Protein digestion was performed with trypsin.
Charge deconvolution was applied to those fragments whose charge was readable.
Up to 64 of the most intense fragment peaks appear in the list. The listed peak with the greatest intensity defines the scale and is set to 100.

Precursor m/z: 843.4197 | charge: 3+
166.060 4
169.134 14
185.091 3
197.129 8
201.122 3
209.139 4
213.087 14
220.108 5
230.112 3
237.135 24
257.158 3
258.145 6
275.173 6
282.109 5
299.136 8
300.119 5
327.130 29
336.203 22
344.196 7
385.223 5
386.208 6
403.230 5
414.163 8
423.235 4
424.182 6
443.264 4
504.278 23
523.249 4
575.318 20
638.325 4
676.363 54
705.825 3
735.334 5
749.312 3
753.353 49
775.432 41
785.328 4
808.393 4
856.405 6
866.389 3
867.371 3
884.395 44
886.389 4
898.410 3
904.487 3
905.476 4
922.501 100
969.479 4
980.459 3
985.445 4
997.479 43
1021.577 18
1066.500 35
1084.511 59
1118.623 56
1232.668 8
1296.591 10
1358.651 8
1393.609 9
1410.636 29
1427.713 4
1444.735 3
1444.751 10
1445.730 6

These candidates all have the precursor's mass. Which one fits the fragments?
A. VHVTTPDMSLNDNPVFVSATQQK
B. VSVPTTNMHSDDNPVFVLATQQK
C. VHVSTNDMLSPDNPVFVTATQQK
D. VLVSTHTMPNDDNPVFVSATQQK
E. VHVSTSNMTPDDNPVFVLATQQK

C, which is VHVSTNDMLSPDNPVFVTATQQK. Matched ions (b and y): 6 for A, 4 for B, 22 for C, 4 for D and 8 for E.

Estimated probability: 0.99
Fragment ions: internal-PV-CO (169.134) | internal-SP (185.091) | internal-PV (197.129) | internal-LS (201.122) | a2 (209.139) | internal-PD (213.087) | internal-TQ (230.112) | b2 (237.135) | y2-NH3 (258.145) | y2 (275.173) | internal-SPD-H2O (282.109) | internal-SPD (300.119) | internal-PDN (327.130) | b3 (336.203) | internal-PVF (344.196) | y3-H2O (385.223) | y3-NH3 (386.208) | y3 (403.230) | internal-SPDN (414.163) | b4 (423.235) | internal-PDNP (424.182) | internal-PVFV (443.264) | y4 (504.278) | internal-PDNPV (523.249) | y5 (575.318) | b6 (638.325) | y6 (676.363) | b13^2 (705.825) | b7 (753.353) | y7 (775.432) | a8 (856.405) | b8-H2O (866.389) | b8-NH3 (867.371) | b8 (884.395) | y8-H2O (904.487) | y8-NH3 (905.476) | y8 (922.501) | a9 (969.479) | b9-NH3 (980.459) | b9 (997.479) | y9 (1021.577) | b10-H2O (1066.500) | b10 (1084.511) | y10 (1118.623) | y11 (1232.668) | b12 (1296.591) | b13-NH3 (1393.609) | b13 (1410.636) | y13-NH3 (1427.713) | y13 (1444.751)